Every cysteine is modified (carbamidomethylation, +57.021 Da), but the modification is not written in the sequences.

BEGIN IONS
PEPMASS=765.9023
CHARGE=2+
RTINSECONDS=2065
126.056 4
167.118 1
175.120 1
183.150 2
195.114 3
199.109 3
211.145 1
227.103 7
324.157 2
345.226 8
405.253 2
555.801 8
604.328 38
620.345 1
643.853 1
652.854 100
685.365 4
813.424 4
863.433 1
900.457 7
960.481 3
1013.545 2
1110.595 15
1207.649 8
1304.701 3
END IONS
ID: PEPPPLSGAPQDGIR 99%
PTMs: none; Chemical formula: C67H107N19O22; Calculated monoisotopic mass: 1529.7838 Da; Precursor mass error: +4.1 ppm; Share of listed intensity explained: 96%; From protein: Glycoprotein integral membrane protein 1 (GINM1, Q9NU53); Protein positions: 30-44; Taxon: Homo sapiens; Measured neutral mass: 1529.790 Da; Order not fixed by the main ion series: P1-E2, G8-A9, P10-D12, G13-I14
Marked peaks:
175.12	y1
345.23	y3
685.37	y6
813.42	y8
900.46	y9
1013.55	y10
1110.60	y11
555.80	y11++
1207.65	y12
604.33	y12++
1304.70	y13
652.85	y13++
227.10	b2
324.16	b3
643.85	y13-H2O++
199.11	a2
167.12	PP-CO internal
183.15	PL-CO internal
195.11	PP internal
211.15	PL internal
405.25	PPPL internal

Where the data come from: Taxonomy: Homo sapiens. Dissociation method: HCD.